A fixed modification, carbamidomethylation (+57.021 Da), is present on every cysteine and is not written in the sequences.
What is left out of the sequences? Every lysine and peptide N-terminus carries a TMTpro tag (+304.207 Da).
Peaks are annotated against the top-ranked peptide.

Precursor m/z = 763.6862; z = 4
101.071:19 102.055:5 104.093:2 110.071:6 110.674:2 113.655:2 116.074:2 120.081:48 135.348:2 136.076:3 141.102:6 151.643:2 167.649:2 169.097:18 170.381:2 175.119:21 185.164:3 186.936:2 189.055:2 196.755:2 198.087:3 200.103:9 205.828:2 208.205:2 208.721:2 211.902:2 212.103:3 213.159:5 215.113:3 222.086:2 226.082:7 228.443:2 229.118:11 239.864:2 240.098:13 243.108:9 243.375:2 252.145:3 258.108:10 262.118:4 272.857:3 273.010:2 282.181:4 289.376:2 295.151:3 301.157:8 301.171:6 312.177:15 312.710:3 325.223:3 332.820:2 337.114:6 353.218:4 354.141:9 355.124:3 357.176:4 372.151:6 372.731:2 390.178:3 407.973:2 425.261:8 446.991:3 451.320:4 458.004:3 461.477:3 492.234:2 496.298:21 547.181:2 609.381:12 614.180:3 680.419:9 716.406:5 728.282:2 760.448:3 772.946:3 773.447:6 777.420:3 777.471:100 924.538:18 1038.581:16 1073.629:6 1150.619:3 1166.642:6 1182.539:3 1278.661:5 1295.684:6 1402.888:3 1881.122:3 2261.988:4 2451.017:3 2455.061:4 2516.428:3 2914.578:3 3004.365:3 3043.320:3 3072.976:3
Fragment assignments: 175.12 -> y1; 312.18 -> y2; 425.26 -> y3; 496.30 -> y4; 609.38 -> y5; 680.42 -> y6; 777.47 -> y7; 924.54 -> y8; 1038.58 -> y9; 1166.64 -> y10; 1295.68 -> y11; 716.41 -> b10(2+); 772.95 -> b11(2+); 295.15 -> y2-17; 760.45 -> y7-17; 1278.66 -> y11-17; 141.10 -> int. PA-28; 169.10 -> int. PA; 185.16 -> int. LV-28; 200.10 -> int. AQ; 213.16 -> int. LV; 215.11 -> int. QN-28; 229.12 -> int. VE; 240.10 -> int. EQ-18; 243.11 -> int. QN; 258.11 -> int. EQ; 262.12 -> int. NF; 282.18 -> int. PAI; 353.22 -> int. PAIA; 354.14 -> int. EQN-18; 357.18 -> int. VEQ; 372.15 -> int. EQN; 390.18 -> int. QNF; 101.07 -> imm Q; 102.06 -> imm E; 110.07 -> imm H; 120.08 -> imm F; 773.45 -> b11(2+) M+1
Possible peptides:
* SVQRCIALAQLLVEQNFPAIAIHR: 0.99
Molecular formula: C130[13C]7H228N38[15N]2O36S
Calculated mass: 3050.7136 Da
Precursor mass error: +0.7 ppm
Share of listed intensity explained: 72%
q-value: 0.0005
Precursor neutral mass: 3050.716 Da
Order not fixed by the main ion series: S1-Q10, L12-V13

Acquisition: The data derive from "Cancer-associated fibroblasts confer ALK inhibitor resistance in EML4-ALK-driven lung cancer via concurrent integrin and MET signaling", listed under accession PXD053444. In terms of species, the sample is from Homo sapiens. Conditions of this sample: run type: fraction series; extract: whole proteome (no phospho-enrichment); tmt channels: vehicle (DMSO) or ALK inhibitor (AL1), monoculture or coculture with fibroblasts, 4 replicates each; fraction: 11. The digest was prepared with trypsin. Fragmentation was carried out by HCD, with Q Exactive as the instrument.